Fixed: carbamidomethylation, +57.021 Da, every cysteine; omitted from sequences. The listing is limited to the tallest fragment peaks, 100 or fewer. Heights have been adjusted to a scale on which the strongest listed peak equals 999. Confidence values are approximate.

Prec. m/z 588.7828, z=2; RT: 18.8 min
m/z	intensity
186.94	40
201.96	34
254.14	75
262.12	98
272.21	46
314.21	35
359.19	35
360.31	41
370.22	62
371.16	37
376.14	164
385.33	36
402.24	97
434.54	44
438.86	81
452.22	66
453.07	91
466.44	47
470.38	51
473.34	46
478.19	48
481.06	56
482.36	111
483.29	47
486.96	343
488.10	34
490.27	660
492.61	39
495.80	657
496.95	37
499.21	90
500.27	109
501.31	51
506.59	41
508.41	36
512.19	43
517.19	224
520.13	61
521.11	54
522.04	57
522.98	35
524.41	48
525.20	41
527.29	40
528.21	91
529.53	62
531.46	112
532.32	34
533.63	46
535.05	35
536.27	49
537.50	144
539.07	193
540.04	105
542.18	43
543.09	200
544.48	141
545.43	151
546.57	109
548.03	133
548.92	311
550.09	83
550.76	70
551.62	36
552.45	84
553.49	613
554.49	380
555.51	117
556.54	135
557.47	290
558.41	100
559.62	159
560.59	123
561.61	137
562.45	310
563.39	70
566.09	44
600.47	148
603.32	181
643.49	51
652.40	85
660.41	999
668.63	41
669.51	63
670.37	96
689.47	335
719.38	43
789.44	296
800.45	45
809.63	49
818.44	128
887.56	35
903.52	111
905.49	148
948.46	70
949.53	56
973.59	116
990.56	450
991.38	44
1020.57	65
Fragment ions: {"y(2)": 262.12, "y(3)": 376.14, "y(4)": 490.27, "y(5)": 603.32, "y(6)": 660.41, "y(7)": 789.44, "y(8)": 903.52, "y(9)": 990.56, "y(9)(2+)": 495.80, "y(10)(2+)": 545.43, "b(5)": 517.19, "y(3)-NH3": 359.19, "y(4)-NH3": 473.34, "b(4)-H2O": 370.22, "b(5)-H2O": 499.21, "b(5)-NH3": 500.27, "b(7)-NH3": 670.37, "a(4)": 360.31, "y(9) 13C": 991.38}
Peptide candidates:
1) SVSNEGLNNSR (confidence 99%)
Mass error: -1.7 ppm | Cleavages seen: 9 of 10 | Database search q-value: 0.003 | Protein match: Calmodulin-regulated spectrin-associated protein 2 (Camsap2, D4AEC2) | Protein positions: 448-458 | Organism: Rattus norvegicus | Observed mass: 1175.551 Da

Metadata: The sample originates from Rattus norvegicus. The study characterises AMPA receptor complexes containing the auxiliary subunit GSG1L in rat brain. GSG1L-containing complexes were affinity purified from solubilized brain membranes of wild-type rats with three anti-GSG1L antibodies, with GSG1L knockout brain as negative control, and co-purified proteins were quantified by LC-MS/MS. Experimental condition: material: brain membranes; extract: affinity purified protein complexes, in-gel tryptic digest. Cleavage enzyme: trypsin. Source instrument: LTQ Orbitrap Elite. Fragment tolerance: 0.5 m/z.